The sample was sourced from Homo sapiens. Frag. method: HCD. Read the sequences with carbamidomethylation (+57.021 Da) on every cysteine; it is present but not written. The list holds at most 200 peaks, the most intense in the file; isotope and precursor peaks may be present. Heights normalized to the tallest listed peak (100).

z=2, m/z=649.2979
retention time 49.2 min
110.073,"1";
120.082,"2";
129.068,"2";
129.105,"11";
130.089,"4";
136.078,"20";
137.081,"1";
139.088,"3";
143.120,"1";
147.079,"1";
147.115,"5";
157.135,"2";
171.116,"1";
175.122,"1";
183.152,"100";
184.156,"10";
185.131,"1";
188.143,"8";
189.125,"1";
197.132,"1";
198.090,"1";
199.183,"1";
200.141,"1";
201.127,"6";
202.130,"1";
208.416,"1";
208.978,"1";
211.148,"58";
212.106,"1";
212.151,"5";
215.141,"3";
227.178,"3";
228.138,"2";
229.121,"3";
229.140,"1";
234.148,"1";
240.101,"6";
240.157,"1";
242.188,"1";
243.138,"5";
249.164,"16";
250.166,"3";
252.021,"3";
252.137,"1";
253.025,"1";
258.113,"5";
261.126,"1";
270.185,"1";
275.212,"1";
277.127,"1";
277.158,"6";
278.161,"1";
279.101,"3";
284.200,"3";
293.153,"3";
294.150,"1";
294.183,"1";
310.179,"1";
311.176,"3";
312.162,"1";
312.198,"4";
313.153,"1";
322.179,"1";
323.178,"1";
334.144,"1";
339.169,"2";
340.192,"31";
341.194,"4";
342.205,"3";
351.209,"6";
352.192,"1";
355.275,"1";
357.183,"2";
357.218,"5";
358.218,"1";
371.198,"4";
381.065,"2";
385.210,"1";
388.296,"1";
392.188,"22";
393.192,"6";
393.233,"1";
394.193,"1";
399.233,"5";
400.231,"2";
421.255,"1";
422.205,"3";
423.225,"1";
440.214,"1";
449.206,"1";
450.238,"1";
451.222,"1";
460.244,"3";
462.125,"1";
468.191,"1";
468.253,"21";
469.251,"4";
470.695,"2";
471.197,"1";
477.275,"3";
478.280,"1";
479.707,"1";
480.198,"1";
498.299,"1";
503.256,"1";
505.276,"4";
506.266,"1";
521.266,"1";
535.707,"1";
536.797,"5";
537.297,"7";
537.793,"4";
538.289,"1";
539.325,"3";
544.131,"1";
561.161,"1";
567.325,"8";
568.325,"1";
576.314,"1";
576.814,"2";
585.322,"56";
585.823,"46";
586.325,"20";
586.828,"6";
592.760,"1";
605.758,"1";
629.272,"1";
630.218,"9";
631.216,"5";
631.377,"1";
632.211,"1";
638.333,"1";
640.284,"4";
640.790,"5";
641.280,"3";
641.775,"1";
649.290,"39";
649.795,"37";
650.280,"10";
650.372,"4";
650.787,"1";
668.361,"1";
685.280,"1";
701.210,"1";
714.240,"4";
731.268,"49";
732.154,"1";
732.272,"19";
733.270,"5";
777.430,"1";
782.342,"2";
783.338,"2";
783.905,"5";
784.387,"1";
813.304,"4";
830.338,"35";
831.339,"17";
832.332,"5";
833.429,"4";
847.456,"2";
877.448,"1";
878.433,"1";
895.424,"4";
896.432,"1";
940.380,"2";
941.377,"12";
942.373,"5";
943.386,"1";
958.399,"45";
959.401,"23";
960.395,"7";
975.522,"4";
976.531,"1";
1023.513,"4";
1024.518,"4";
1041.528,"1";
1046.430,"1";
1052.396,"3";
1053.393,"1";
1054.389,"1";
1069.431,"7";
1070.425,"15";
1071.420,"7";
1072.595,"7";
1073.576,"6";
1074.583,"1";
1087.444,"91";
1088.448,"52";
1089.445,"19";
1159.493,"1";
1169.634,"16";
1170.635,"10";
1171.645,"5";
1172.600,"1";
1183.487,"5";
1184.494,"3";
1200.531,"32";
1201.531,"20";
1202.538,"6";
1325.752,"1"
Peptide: PLEQVTCYKC, probability 85%
Calculated mass: 1296.5842 Da
Explained intensity: 49%
Cleavages seen: 6 of 9
Protein: Cleavage and polyadenylation specificity factor subunit 4 (CPSF4, O95639)
Residues: 239-248
Organism: Homo sapiens
Measured neutral mass: 1296.581 Da
Order not shown by the fragments: C7-C10
Assigned peaks: 136.08 [immonium Y], 137.08 [immonium Y 13C], 183.15 [a(2)], 184.16 [a(2) 13C], 200.14 [QV-28 internal], 211.15 [b(2)], 212.15 [b(2) 13C], 228.14 [QV internal], 229.14 [QV internal 13C], 312.20 [a(3)], 322.18 [b(3)-18], 340.19 [b(3)], 341.19 [b(3) 13C], 450.24 [b(4)-18], 451.22 [b(4)-17], 468.25 [b(4)], 469.25 [b(4) 13C], 479.71 [y(7)(2+)], 539.33 [a(5)], 567.33 [b(5)], 568.33 [b(5) 13C], 640.28 [p-18(2+)], 640.79 [p-17(2+)], 668.36 [b(6)], 830.34 [y(6)], 831.34 [y(6) 13C], 941.38 [y(7)-17], 942.37 [y(7)-17 13C], 958.40 [y(7)], 959.40 [y(7) 13C], 1069.43 [y(8)-18], 1070.43 [y(8)-17], 1071.42 [y(8)-17 13C], 1087.44 [y(8)], 1088.45 [y(8) 13C], 1089.45 [y(8) 13C2], 1200.53 [y(9)], 1201.53 [y(9) 13C], 1202.54 [y(9) 13C2]